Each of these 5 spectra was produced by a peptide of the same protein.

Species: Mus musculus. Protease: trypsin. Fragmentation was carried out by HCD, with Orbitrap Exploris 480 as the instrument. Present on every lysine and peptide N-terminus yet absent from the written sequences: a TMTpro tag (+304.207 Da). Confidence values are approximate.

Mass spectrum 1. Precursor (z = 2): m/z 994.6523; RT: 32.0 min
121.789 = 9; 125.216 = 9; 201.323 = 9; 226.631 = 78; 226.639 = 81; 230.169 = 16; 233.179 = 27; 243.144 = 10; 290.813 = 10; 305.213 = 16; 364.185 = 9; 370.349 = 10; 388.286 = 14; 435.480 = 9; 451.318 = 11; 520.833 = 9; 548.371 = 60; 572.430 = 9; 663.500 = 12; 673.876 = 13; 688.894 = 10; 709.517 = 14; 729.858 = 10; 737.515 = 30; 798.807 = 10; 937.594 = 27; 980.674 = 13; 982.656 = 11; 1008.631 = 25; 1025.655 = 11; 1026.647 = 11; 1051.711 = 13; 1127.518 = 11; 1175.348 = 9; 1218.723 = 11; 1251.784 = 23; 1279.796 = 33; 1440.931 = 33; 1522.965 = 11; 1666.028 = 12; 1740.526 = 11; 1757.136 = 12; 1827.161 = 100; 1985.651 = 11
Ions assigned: y1 (451.32) | y2 (548.37) | y3 (980.67) | y4 (1051.71) | y6 (1251.78) | b1 (737.52) | b3 (937.59) | b4 (1008.63) | b5 (1440.93) | a1 (709.52) | intact tag (305.21)
Best match: KAEAKPK (0.98)

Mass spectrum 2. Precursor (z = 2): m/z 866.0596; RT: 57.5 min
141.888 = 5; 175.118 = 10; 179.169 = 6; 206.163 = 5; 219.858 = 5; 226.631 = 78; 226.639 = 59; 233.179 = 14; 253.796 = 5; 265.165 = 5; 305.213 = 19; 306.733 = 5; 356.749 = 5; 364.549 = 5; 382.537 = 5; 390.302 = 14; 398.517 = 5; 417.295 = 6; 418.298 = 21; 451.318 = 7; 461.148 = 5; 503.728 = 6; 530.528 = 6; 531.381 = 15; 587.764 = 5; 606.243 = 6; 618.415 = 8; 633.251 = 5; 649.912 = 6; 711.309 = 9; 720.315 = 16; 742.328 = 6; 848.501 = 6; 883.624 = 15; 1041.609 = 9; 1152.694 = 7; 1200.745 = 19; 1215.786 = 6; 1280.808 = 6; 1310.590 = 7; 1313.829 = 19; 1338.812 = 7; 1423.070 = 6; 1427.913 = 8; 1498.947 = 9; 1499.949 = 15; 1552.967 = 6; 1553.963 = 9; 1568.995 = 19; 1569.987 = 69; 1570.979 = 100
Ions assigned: y1 (451.32) | y2 (883.62) | y5 (1200.75) | y6 (1313.83) | b1 (418.30) | b2 (531.38) | b3 (618.42) | b5 (848.50) | b6 (1280.81) | a1 (390.30) | intact tag (305.21)
Best match: IISTEKK (0.95)

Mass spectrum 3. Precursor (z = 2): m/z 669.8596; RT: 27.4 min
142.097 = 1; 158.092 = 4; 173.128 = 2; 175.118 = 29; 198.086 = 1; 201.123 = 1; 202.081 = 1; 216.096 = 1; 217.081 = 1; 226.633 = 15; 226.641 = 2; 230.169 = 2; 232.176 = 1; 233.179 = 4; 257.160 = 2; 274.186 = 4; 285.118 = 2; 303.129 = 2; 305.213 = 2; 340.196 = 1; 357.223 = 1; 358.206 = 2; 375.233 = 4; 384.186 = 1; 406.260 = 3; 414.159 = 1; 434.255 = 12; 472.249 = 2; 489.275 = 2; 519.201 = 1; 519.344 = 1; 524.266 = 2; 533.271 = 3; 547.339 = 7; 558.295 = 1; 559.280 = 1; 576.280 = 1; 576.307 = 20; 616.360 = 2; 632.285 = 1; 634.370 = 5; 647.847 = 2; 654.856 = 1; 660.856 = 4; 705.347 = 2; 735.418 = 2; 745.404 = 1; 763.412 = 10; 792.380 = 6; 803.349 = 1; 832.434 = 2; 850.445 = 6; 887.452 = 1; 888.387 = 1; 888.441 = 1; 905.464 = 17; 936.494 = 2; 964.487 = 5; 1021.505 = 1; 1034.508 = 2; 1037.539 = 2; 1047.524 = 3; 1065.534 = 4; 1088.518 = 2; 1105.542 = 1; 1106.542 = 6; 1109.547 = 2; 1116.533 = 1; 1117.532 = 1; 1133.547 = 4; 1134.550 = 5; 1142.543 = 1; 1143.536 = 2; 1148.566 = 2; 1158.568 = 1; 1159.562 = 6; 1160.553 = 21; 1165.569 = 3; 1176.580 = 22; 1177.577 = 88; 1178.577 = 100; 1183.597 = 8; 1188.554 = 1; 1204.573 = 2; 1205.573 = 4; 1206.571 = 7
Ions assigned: y1 (175.12) | y2 (274.19) | y3 (375.23) | y4 (489.28) | y5 (576.31) | y6 (705.35) | y7 (792.38) | y8 (905.46) | b1 (434.26) | b2 (547.34) | b3 (634.37) | b4 (763.41) | b5 (850.45) | b6 (964.49) | b7 (1065.53) | y1-NH3 (158.09) | y2-NH3 (257.16) | y3-H2O (357.22) | y3-NH3 (358.21) | y4-NH3 (472.25) | y5-H2O (558.30) | y5-NH3 (559.28) | y8-H2O (887.45) | y8-NH3 (888.44) | b3-H2O (616.36) | b4-H2O (745.40) | b5-H2O (832.43) | b7-H2O (1047.52) | a1 (406.26) | a2 (519.34) | a4 (735.42) | a6 (936.49) | a7 (1037.54) | p-H2O++ (660.86) | int(SNT-H2O) (285.12) | int(SNT) (303.13) | intact tag (305.21)
Best match: ELSESNTVR (0.99)

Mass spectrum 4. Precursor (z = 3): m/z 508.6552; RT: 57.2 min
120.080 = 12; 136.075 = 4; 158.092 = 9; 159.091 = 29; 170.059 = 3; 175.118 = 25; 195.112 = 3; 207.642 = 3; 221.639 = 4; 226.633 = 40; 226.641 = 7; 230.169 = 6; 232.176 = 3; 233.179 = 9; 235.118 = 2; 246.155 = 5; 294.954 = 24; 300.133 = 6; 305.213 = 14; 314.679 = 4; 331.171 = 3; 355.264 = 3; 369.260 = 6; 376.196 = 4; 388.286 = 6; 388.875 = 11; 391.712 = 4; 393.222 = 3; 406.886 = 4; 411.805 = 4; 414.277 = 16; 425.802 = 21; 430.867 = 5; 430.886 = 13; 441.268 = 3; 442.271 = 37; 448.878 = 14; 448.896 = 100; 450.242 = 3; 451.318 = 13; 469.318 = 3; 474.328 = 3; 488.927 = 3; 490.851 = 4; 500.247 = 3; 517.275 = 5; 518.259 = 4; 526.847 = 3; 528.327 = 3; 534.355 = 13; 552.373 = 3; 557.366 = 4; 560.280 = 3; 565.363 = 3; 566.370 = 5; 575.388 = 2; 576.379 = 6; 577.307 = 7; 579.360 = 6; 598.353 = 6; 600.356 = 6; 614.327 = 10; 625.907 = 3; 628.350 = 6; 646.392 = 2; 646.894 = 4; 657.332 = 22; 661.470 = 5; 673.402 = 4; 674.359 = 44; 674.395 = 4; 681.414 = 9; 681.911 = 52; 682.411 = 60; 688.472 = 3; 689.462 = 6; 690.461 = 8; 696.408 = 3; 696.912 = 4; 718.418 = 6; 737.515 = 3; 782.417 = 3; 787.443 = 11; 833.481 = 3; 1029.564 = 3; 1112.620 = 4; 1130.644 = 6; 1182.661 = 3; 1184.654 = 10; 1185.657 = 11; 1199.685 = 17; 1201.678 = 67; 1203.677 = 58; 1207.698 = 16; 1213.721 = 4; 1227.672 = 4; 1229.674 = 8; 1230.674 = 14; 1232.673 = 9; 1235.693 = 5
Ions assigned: y1 (175.12) | y2 (246.16) | y3 (393.22) | y5 (577.31) | y6 (674.36) | y7 (787.44) | b1 (737.52) | b1++ (369.26) | b2++ (425.80) | b3++ (474.33) | b5++ (566.37) | y1-NH3 (158.09) | y3-NH3 (376.20) | y5-NH3 (560.28) | y6-NH3 (657.33) | b5-H2O++ (557.37) | Imm-F (120.08) | intact tag (305.21)
Best match: KLPPSFAR (0.99)

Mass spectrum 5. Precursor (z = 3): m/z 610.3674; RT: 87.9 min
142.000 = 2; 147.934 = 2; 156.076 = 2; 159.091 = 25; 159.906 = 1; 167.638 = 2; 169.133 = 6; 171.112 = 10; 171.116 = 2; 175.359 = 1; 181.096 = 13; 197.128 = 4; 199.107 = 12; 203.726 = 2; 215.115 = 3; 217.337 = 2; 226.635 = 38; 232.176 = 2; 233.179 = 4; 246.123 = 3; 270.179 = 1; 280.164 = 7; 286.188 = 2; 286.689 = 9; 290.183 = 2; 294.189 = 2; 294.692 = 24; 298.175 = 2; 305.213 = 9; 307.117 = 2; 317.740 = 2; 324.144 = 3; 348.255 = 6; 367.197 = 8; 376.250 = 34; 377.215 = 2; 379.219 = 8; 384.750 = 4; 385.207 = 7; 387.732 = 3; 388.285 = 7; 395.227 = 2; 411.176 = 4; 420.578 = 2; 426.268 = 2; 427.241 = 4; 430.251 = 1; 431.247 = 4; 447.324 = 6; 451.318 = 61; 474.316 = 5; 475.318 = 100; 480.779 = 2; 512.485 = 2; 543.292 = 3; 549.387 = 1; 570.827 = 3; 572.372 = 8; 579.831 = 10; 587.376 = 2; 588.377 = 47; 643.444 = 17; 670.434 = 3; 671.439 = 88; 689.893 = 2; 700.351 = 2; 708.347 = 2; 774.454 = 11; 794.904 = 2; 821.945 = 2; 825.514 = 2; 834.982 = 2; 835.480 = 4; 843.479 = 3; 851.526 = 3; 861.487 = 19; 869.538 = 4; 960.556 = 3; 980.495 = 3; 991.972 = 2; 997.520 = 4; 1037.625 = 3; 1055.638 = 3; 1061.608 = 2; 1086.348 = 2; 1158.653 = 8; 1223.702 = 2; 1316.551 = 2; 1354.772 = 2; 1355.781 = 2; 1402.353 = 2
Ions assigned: y1 (451.32) | y2 (588.38) | y2++ (294.69) | y3 (774.45) | y3++ (387.73) | y4 (861.49) | y4++ (431.25) | y5 (960.56) | y5++ (480.78) | y6 (1061.61) | y7 (1158.65) | y7++ (579.83) | y9 (1354.77) | b1 (376.25) | b2 (475.32) | b3 (572.37) | b4 (671.44) | b6 (869.54) | b8 (1055.64) | b10++ (689.89) | y3-NH3++ (379.22) | y4-H2O (843.48) | y7-H2O++ (570.83) | b6-H2O (851.53) | b8-H2O (1037.63) | b9-H2O (1223.70) | a1 (348.26) | a2 (447.32) | a4 (643.44) | int(VP-CO) (169.13) | int(PT-CO) (171.11) | int(PT-H2O) (181.10) | int(VP) (197.13) | int(PT) (199.11) | int(VPT-H2O) (280.16) | int(VPT) (298.18) | int(WH) (324.14) | int(PTVS) (385.21) | int(PVPT) (395.23) | int(SWH) (411.18) | int(PTVSWH) (708.35) | Imm-W (159.09) | intact tag (305.21) | y9 M+1 (1355.78)
Best match: AVPVPTVSWHK (0.99)

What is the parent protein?
Titin (Ttn, A2ASS6).